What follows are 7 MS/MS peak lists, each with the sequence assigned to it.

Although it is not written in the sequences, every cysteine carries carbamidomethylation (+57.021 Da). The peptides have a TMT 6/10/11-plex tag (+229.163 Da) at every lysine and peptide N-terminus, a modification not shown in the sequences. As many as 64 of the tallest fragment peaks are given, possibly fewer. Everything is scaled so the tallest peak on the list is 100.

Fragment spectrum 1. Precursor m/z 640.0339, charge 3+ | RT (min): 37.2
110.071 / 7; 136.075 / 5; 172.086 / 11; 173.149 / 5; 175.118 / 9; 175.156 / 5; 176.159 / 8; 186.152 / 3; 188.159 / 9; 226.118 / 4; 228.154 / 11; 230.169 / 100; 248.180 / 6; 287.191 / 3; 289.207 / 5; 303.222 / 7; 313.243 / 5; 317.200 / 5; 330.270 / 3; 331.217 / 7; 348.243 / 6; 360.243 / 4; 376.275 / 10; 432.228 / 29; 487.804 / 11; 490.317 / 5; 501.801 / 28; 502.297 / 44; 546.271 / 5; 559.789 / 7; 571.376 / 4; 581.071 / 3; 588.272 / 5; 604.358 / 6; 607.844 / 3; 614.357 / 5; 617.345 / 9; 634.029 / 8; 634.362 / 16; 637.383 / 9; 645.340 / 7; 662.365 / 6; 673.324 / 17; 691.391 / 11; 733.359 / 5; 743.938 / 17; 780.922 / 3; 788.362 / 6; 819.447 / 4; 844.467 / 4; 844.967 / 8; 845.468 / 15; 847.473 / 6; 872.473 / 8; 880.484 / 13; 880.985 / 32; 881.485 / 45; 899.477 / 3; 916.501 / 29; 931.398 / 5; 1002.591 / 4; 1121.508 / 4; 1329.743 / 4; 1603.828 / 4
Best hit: SDGGVKPQSNNK, almost certain
PTMs: only the fixed ones; Theoretical neutral mass: 1917.0888 Da
Annotated peaks:
110.071 / 7 "?"; 136.075 / 5 "?"; 172.086 / 11 "?"; 173.149 / 5 "?"; 175.118 / 9 "?"; 175.156 / 5 "?"; 176.159 / 8 "?"; 186.152 / 3 "?"; 188.159 / 9 "?"; 226.118 / 4 "?"; 228.154 / 11 "?"; 230.169 / 100 "whole tag"; 248.180 / 6 "?"; 287.191 / 3 "?"; 289.207 / 5 "a1"; 303.222 / 7 "?"; 313.243 / 5 "?"; 317.200 / 5 "b1"; 330.270 / 3 "?"; 331.217 / 7 "?"; 348.243 / 6 "?"; 360.243 / 4 "?"; 376.275 / 10 "y1"; 432.228 / 29 "b2"; 487.804 / 11 "?"; 490.317 / 5 "y2"; 501.801 / 28 "b6++"; 502.297 / 44 "?"; 546.271 / 5 "b4"; 559.789 / 7 "?"; 571.376 / 4 "int. GGVK"; 581.071 / 3 "?"; 588.272 / 5 "?"; 604.358 / 6 "y3"; 607.844 / 3 "?"; 614.357 / 5 "b8++"; 617.345 / 9 "a5"; 634.029 / 8 "prec-H2O+++"; 634.362 / 16 "prec-NH3+++"; 637.383 / 9 "y7++"; 645.340 / 7 "b5"; 662.365 / 6 "?"; 673.324 / 17 "?"; 691.391 / 11 "y4"; 733.359 / 5 "?"; 743.938 / 17 "y10++"; 780.922 / 3 "?"; 788.362 / 6 "?"; 819.447 / 4 "y5"; 844.467 / 4 "?"; 844.967 / 8 "?"; 845.468 / 15 "?"; 847.473 / 6 "?"; 872.473 / 8 "?"; 880.484 / 13 "?"; 880.985 / 32 "?"; 881.485 / 45 "?"; 899.477 / 3 "y6-NH3"; 916.501 / 29 "y6"; 931.398 / 5 "?"; 1002.591 / 4 "b6"; 1121.508 / 4 "?"; 1329.743 / 4 "?"; 1603.828 / 4 "?"

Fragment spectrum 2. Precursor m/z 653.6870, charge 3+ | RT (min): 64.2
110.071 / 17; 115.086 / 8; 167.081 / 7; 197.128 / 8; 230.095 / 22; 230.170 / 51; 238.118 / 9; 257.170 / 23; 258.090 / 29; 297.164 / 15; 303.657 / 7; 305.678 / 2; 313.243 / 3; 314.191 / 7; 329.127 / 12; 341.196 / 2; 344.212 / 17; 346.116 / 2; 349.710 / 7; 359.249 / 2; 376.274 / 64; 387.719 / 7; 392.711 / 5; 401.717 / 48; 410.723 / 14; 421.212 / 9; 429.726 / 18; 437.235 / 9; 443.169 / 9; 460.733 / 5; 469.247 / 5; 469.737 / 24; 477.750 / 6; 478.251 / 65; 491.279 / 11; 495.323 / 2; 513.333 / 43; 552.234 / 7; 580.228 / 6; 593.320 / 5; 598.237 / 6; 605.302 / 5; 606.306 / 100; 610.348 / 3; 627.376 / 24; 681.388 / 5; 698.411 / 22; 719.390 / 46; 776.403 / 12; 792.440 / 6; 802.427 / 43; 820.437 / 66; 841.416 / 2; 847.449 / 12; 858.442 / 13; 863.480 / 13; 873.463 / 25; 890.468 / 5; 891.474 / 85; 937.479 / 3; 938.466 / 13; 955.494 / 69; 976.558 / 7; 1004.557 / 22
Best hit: NFDLTAIPCANHK, almost certain
PTMs: only the fixed ones; Theoretical neutral mass: 1958.0450 Da
Annotated peaks:
110.071 / 17 "immonium H"; 115.086 / 8 "?"; 167.081 / 7 "?"; 197.128 / 8 "?"; 230.095 / 22 "int. PC-CO"; 230.170 / 51 "whole tag"; 238.118 / 9 "?"; 257.170 / 23 "y2++"; 258.090 / 29 "int. PC"; 297.164 / 15 "?"; 303.657 / 7 "?"; 305.678 / 2 "y3-NH3++"; 313.243 / 3 "?"; 314.191 / 7 "y3++"; 329.127 / 12 "int. PCA"; 341.196 / 2 "y4-NH3++"; 344.212 / 17 "b1"; 346.116 / 2 "int. CAN"; 349.710 / 7 "y4++"; 359.249 / 2 "y1-NH3"; 376.274 / 64 "y1"; 387.719 / 7 "?"; 392.711 / 5 "?"; 401.717 / 48 "?"; 410.723 / 14 "?"; 421.212 / 9 "y5-NH3++"; 429.726 / 18 "y5++"; 437.235 / 9 "?"; 443.169 / 9 "int. PCAN"; 460.733 / 5 "?"; 469.247 / 5 "?"; 469.737 / 24 "y6-NH3++"; 477.750 / 6 "?"; 478.251 / 65 "y6++"; 491.279 / 11 "b2"; 495.323 / 2 "y2-H2O"; 513.333 / 43 "y2"; 552.234 / 7 "?"; 580.228 / 6 "int. PCANH"; 593.320 / 5 "?"; 598.237 / 6 "?"; 605.302 / 5 "?"; 606.306 / 100 "b3"; 610.348 / 3 "y3-NH3"; 627.376 / 24 "y3"; 681.388 / 5 "y4-NH3"; 698.411 / 22 "y4"; 719.390 / 46 "b4"; 776.403 / 12 "?"; 792.440 / 6 "a5"; 802.427 / 43 "b5-H2O"; 820.437 / 66 "b5"; 841.416 / 2 "y5-NH3"; 847.449 / 12 "?"; 858.442 / 13 "y5"; 863.480 / 13 "a6"; 873.463 / 25 "b6-H2O"; 890.468 / 5 "?"; 891.474 / 85 "b6"; 937.479 / 3 "?"; 938.466 / 13 "y6-NH3"; 955.494 / 69 "y6"; 976.558 / 7 "a7"; 1004.557 / 22 "b7"

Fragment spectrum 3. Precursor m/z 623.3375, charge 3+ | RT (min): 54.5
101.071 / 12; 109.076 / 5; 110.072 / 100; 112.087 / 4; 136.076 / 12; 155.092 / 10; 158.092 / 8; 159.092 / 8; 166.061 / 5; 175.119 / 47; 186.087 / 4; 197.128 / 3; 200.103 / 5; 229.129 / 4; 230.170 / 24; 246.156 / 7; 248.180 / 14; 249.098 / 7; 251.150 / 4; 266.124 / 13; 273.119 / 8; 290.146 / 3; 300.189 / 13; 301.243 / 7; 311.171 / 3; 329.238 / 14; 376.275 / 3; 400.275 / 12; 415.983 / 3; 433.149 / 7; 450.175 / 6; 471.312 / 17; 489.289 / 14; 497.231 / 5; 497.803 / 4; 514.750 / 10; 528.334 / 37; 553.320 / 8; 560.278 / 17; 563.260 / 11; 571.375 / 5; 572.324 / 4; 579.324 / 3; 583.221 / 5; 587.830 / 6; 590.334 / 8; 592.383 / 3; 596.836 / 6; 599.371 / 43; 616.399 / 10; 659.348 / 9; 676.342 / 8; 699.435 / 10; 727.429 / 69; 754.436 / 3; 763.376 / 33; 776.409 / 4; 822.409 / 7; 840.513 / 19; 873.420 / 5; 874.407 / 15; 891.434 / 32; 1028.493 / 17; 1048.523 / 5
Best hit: VAAGAQIHQSLLCDR, almost certain
PTMs: only the fixed ones; Theoretical neutral mass: 1866.9937 Da
Annotated peaks:
101.071 / 12 "immonium Q"; 109.076 / 5 "?"; 110.072 / 100 "immonium H"; 112.087 / 4 "immonium R-NH3"; 136.076 / 12 "?"; 155.092 / 10 "?"; 158.092 / 8 "y1-NH3"; 159.092 / 8 "?"; 166.061 / 5 "?"; 175.119 / 47 "y1"; 186.087 / 4 "?"; 197.128 / 3 "?"; 200.103 / 5 "int. AQ"; 229.129 / 4 "?"; 230.170 / 24 "whole tag"; 246.156 / 7 "?"; 248.180 / 14 "?"; 249.098 / 7 "?"; 251.150 / 4 "int. IH"; 266.124 / 13 "int. HQ"; 273.119 / 8 "y2-NH3"; 290.146 / 3 "y2"; 300.189 / 13 "?"; 301.243 / 7 "a1"; 311.171 / 3 "?"; 329.238 / 14 "b1"; 376.275 / 3 "?"; 400.275 / 12 "b2"; 415.983 / 3 "?"; 433.149 / 7 "y3-NH3"; 450.175 / 6 "y3"; 471.312 / 17 "b3"; 489.289 / 14 "b8++"; 497.231 / 5 "?"; 497.803 / 4 "?"; 514.750 / 10 "y8++"; 528.334 / 37 "b4"; 553.320 / 8 "b9++"; 560.278 / 17 "?"; 563.260 / 11 "y4"; 571.375 / 5 "a5"; 572.324 / 4 "?"; 579.324 / 3 "?"; 583.221 / 5 "?"; 587.830 / 6 "b10-H2O++"; 590.334 / 8 "?"; 592.383 / 3 "?"; 596.836 / 6 "b10++"; 599.371 / 43 "b5"; 616.399 / 10 "?"; 659.348 / 9 "?"; 676.342 / 8 "y5"; 699.435 / 10 "a6"; 727.429 / 69 "b6"; 754.436 / 3 "?"; 763.376 / 33 "y6"; 776.409 / 4 "?"; 822.409 / 7 "?"; 840.513 / 19 "b7"; 873.420 / 5 "y7-H2O"; 874.407 / 15 "y7-NH3"; 891.434 / 32 "y7"; 1028.493 / 17 "y8"; 1048.523 / 5 "?"

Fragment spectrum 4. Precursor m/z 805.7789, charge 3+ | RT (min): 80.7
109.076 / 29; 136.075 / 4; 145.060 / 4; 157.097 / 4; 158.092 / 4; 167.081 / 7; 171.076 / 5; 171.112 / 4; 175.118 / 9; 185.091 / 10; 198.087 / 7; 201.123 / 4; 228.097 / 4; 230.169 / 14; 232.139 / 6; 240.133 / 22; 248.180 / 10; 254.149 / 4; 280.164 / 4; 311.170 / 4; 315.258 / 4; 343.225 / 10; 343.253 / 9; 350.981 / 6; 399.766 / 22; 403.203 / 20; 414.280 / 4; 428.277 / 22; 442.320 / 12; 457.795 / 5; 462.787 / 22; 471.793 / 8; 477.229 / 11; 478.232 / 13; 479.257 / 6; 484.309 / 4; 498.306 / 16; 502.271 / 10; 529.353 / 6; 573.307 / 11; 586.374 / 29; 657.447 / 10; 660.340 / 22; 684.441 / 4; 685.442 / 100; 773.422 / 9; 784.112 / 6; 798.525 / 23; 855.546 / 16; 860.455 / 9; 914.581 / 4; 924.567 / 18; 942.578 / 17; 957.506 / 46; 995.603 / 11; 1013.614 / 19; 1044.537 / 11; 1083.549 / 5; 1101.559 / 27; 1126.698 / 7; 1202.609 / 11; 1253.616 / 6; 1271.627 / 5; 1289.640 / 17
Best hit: LVSGVLGSALSTGSPSLSAVGNGR, almost certain
PTMs: only the fixed ones; Theoretical neutral mass: 2414.3332 Da
Annotated peaks:
109.076 / 29 "?"; 136.075 / 4 "?"; 145.060 / 4 "int. SG"; 157.097 / 4 "int. GV"; 158.092 / 4 "y1-NH3"; 167.081 / 7 "int. SP-H2O"; 171.076 / 5 "?"; 171.112 / 4 "int. LG"; 175.118 / 9 "y1"; 185.091 / 10 "int. SP"; 198.087 / 7 "?"; 201.123 / 4 "int. LS"; 228.097 / 4 "?"; 230.169 / 14 "whole tag"; 232.139 / 6 "y2"; 240.133 / 22 "?"; 248.180 / 10 "?"; 254.149 / 4 "?"; 280.164 / 4 "?"; 311.170 / 4 "?"; 315.258 / 4 "a1"; 343.225 / 10 "?"; 343.253 / 9 "b1"; 350.981 / 6 "?"; 399.766 / 22 "?"; 403.203 / 20 "y4"; 414.280 / 4 "?"; 428.277 / 22 "?"; 442.320 / 12 "b2"; 457.795 / 5 "?"; 462.787 / 22 "?"; 471.793 / 8 "?"; 477.229 / 11 "?"; 478.232 / 13 "?"; 479.257 / 6 "y10++"; 484.309 / 4 "?"; 498.306 / 16 "?"; 502.271 / 10 "y5"; 529.353 / 6 "b3"; 573.307 / 11 "y6"; 586.374 / 29 "b4"; 657.447 / 10 "a5"; 660.340 / 22 "y7"; 684.441 / 4 "?"; 685.442 / 100 "b5"; 773.422 / 9 "y8"; 784.112 / 6 "?"; 798.525 / 23 "b6"; 855.546 / 16 "b7"; 860.455 / 9 "y9"; 914.581 / 4 "a8"; 924.567 / 18 "b8-H2O"; 942.578 / 17 "b8"; 957.506 / 46 "y10"; 995.603 / 11 "b9-H2O"; 1013.614 / 19 "b9"; 1044.537 / 11 "y11"; 1083.549 / 5 "y12-H2O"; 1101.559 / 27 "y12"; 1126.698 / 7 "b10"; 1202.609 / 11 "y13"; 1253.616 / 6 "?"; 1271.627 / 5 "y14-H2O"; 1289.640 / 17 "y14"

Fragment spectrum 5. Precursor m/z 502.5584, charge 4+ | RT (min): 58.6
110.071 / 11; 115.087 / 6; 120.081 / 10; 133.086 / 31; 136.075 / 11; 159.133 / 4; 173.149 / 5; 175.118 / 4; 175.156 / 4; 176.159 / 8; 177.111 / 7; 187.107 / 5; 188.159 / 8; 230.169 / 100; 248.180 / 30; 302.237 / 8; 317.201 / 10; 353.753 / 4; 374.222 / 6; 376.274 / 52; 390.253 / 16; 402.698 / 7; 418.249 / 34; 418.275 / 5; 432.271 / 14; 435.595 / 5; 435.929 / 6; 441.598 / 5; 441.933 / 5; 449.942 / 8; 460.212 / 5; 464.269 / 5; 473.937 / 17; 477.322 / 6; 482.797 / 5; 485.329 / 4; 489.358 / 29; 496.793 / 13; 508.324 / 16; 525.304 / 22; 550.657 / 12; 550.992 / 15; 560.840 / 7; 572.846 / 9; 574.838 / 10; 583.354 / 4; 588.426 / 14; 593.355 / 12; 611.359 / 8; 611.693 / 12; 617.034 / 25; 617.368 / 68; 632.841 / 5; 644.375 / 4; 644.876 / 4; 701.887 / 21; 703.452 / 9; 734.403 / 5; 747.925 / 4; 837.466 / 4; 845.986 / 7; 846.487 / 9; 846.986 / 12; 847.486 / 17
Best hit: FKEEGVRDVLK, almost certain
PTMs: only the fixed ones; Theoretical neutral mass: 2006.2133 Da
Annotated peaks:
110.071 / 11 "?"; 115.087 / 6 "?"; 120.081 / 10 "immonium F"; 133.086 / 31 "?"; 136.075 / 11 "?"; 159.133 / 4 "?"; 173.149 / 5 "?"; 175.118 / 4 "?"; 175.156 / 4 "?"; 176.159 / 8 "?"; 177.111 / 7 "?"; 187.107 / 5 "?"; 188.159 / 8 "?"; 230.169 / 100 "whole tag"; 248.180 / 30 "?"; 302.237 / 8 "?"; 317.201 / 10 "?"; 353.753 / 4 "?"; 374.222 / 6 "?"; 376.274 / 52 "y1"; 390.253 / 16 "?"; 402.698 / 7 "?"; 418.249 / 34 "?"; 418.275 / 5 "?"; 432.271 / 14 "b3++"; 435.595 / 5 "b7+++"; 435.929 / 6 "b7+++ iso1"; 441.598 / 5 "?"; 441.933 / 5 "?"; 449.942 / 8 "?"; 460.212 / 5 "?"; 464.269 / 5 "?"; 473.937 / 17 "b8+++"; 477.322 / 6 "?"; 482.797 / 5 "?"; 485.329 / 4 "?"; 489.358 / 29 "y2"; 496.793 / 13 "b4++"; 508.324 / 16 "y7++"; 525.304 / 22 "b5++"; 550.657 / 12 "?"; 550.992 / 15 "?"; 560.840 / 7 "?"; 572.846 / 9 "y8++"; 574.838 / 10 "b6++"; 583.354 / 4 "?"; 588.426 / 14 "y3"; 593.355 / 12 "?"; 611.359 / 8 "?"; 611.693 / 12 "?"; 617.034 / 25 "?"; 617.368 / 68 "?"; 632.841 / 5 "?"; 644.375 / 4 "b7-NH3++"; 644.876 / 4 "b7-NH3++ iso1"; 701.887 / 21 "b8-NH3++"; 703.452 / 9 "y4"; 734.403 / 5 "?"; 747.925 / 4 "?"; 837.466 / 4 "?"; 845.986 / 7 "?"; 846.487 / 9 "?"; 846.986 / 12 "?"; 847.486 / 17 "?"

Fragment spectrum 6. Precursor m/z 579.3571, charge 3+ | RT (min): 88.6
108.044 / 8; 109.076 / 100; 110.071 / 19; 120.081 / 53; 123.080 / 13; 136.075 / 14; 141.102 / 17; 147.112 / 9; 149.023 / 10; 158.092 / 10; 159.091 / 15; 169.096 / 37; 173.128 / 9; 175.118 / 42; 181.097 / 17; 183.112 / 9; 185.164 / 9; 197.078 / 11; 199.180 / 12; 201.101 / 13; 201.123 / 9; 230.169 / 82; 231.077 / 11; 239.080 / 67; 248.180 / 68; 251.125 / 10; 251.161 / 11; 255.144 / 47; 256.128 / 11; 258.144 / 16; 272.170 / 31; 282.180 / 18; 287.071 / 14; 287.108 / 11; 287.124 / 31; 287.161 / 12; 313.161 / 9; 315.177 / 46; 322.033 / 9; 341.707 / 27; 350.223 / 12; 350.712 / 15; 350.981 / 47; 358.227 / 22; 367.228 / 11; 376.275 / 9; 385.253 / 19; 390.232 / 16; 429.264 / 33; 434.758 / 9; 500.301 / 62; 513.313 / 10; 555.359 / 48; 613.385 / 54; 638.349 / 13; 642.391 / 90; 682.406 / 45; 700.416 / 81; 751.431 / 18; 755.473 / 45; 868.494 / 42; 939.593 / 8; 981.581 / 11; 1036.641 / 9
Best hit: QAALSPALLSGLLPR, almost certain
PTMs: only the fixed ones; Theoretical neutral mass: 1735.0559 Da
Annotated peaks:
108.044 / 8 "?"; 109.076 / 100 "?"; 110.071 / 19 "?"; 120.081 / 53 "?"; 123.080 / 13 "?"; 136.075 / 14 "?"; 141.102 / 17 "int. PA-CO"; 147.112 / 9 "?"; 149.023 / 10 "?"; 158.092 / 10 "y1-NH3"; 159.091 / 15 "?"; 169.096 / 37 "int. PA"; 173.128 / 9 "int. LS-CO"; 175.118 / 42 "y1"; 181.097 / 17 "?"; 183.112 / 9 "int. LS-H2O"; 185.164 / 9 "?"; 197.078 / 11 "?"; 199.180 / 12 "?"; 201.101 / 13 "?"; 201.123 / 9 "int. LS"; 230.169 / 82 "whole tag"; 231.077 / 11 "?"; 239.080 / 67 "?"; 248.180 / 68 "?"; 251.125 / 10 "?"; 251.161 / 11 "?"; 255.144 / 47 "y2-NH3"; 256.128 / 11 "int. SPA"; 258.144 / 16 "int. LSG"; 272.170 / 31 "y2"; 282.180 / 18 "int. PAL"; 287.071 / 14 "?"; 287.108 / 11 "?"; 287.124 / 31 "?"; 287.161 / 12 "?"; 313.161 / 9 "?"; 315.177 / 46 "?"; 322.033 / 9 "?"; 341.707 / 27 "?"; 350.223 / 12 "?"; 350.712 / 15 "?"; 350.981 / 47 "?"; 358.227 / 22 "b1"; 367.228 / 11 "?"; 376.275 / 9 "?"; 385.253 / 19 "y3"; 390.232 / 16 "?"; 429.264 / 33 "b2"; 434.758 / 9 "?"; 500.301 / 62 "b3"; 513.313 / 10 "?"; 555.359 / 48 "y5"; 613.385 / 54 "b4"; 638.349 / 13 "?"; 642.391 / 90 "y6"; 682.406 / 45 "b5-H2O"; 700.416 / 81 "b5"; 751.431 / 18 "?"; 755.473 / 45 "y7"; 868.494 / 42 "?"; 939.593 / 8 "y9"; 981.581 / 11 "b8"; 1036.641 / 9 "y10"

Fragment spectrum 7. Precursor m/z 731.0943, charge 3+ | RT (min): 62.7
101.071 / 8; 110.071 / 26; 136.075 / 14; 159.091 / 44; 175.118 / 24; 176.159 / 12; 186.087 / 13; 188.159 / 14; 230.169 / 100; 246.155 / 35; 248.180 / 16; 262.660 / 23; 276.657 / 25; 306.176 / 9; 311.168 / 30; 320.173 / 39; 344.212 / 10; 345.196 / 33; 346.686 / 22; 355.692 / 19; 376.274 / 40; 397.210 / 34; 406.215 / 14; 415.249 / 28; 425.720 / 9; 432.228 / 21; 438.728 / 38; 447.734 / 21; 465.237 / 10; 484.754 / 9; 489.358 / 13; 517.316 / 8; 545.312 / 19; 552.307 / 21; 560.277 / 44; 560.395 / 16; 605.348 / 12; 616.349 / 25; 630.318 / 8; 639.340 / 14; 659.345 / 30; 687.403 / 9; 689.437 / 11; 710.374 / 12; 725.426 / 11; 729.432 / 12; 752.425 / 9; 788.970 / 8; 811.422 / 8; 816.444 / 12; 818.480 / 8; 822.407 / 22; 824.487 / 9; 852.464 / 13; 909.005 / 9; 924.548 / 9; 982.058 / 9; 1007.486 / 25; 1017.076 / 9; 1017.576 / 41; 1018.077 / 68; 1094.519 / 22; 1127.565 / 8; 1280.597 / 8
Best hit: DSLALGKTEEEALK, almost certain
PTMs: only the fixed ones; Theoretical neutral mass: 2190.2716 Da
Annotated peaks:
101.071 / 8 "?"; 110.071 / 26 "?"; 136.075 / 14 "?"; 159.091 / 44 "?"; 175.118 / 24 "?"; 176.159 / 12 "?"; 186.087 / 13 "?"; 188.159 / 14 "?"; 230.169 / 100 "whole tag"; 246.155 / 35 "?"; 248.180 / 16 "?"; 262.660 / 23 "?"; 276.657 / 25 "?"; 306.176 / 9 "?"; 311.168 / 30 "?"; 320.173 / 39 "?"; 344.212 / 10 "?"; 345.196 / 33 "b1"; 346.686 / 22 "?"; 355.692 / 19 "?"; 376.274 / 40 "y1"; 397.210 / 34 "?"; 406.215 / 14 "?"; 415.249 / 28 "?"; 425.720 / 9 "?"; 432.228 / 21 "b2"; 438.728 / 38 "?"; 447.734 / 21 "?"; 465.237 / 10 "?"; 484.754 / 9 "?"; 489.358 / 13 "y2"; 517.316 / 8 "a3"; 545.312 / 19 "b3"; 552.307 / 21 "?"; 560.277 / 44 "?"; 560.395 / 16 "y3"; 605.348 / 12 "?"; 616.349 / 25 "b4"; 630.318 / 8 "?"; 639.340 / 14 "?"; 659.345 / 30 "?"; 687.403 / 9 "b9++"; 689.437 / 11 "y4"; 710.374 / 12 "?"; 725.426 / 11 "prec-NH3+++"; 729.432 / 12 "b5"; 752.425 / 9 "?"; 788.970 / 8 "?"; 811.422 / 8 "?"; 816.444 / 12 "b11++"; 818.480 / 8 "y5"; 822.407 / 22 "?"; 824.487 / 9 "?"; 852.464 / 13 "?"; 909.005 / 9 "?"; 924.548 / 9 "?"; 982.058 / 9 "?"; 1007.486 / 25 "?"; 1017.076 / 9 "?"; 1017.576 / 41 "?"; 1018.077 / 68 "?"; 1094.519 / 22 "?"; 1127.565 / 8 "?"; 1280.597 / 8 "?"

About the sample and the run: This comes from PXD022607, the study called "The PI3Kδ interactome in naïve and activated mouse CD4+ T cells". The material is from Mus musculus. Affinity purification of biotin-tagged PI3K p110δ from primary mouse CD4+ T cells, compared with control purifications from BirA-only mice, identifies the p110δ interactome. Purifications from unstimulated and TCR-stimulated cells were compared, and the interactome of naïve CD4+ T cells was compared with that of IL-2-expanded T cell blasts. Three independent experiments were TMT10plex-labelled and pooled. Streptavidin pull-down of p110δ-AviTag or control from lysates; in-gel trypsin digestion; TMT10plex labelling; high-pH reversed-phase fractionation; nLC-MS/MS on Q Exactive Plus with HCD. Recorded for this sample: material: CD4+ T cell blasts; extract: streptavidin affinity purification; mixed: p110δ-AviTag vs control pull-down, unstimulated vs TCR-stimulated. The proteins underwent trypsin digestion. Acquisition details: instrument Q Exactive Plus, fragmentation HCD.